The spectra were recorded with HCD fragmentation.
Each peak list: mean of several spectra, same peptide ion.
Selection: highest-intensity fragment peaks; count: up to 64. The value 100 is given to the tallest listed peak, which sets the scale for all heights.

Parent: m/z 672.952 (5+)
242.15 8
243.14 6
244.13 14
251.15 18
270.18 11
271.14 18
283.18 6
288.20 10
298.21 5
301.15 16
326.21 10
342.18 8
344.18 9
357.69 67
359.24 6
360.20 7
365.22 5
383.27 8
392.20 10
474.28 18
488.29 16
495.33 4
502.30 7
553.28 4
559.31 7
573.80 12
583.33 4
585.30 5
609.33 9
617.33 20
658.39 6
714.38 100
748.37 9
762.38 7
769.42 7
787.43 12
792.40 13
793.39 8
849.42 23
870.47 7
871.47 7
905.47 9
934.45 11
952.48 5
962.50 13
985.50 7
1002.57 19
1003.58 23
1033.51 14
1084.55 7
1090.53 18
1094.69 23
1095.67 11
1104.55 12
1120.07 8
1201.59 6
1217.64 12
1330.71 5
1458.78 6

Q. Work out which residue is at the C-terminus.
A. Arginine, R.

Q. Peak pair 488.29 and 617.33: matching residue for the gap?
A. The peaks are 129.04 apart, matching glutamate (E) with residue mass 129.04.

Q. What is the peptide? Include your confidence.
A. GKGNVEYWVALIQPGKVLYEMDGVPEELAR (very high, 99%)

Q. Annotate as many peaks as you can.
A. 242.15 [internal IQ], 243.14 [internal EL], 271.14 [internal GNV], 283.18 [internal PGK], 298.21 [internal ALI], 357.69 [y6 2+], 359.24 [y3], 488.29 [y4], 495.33 [internal PGKVL], 585.30 [b6], 609.33 [b11 2+], 617.33 [y5], 658.39 [internal PGKVLY], 714.38 [y6], 748.37 [b7], 769.42 [b14-H2O 2+], 870.47 [y8], 871.47 [y8 13C], 934.45 [b8], 985.50 [y9], 1033.51 [b9], 1104.55 [b10], 1217.64 [b11], 1330.71 [b12], 1458.78 [b13]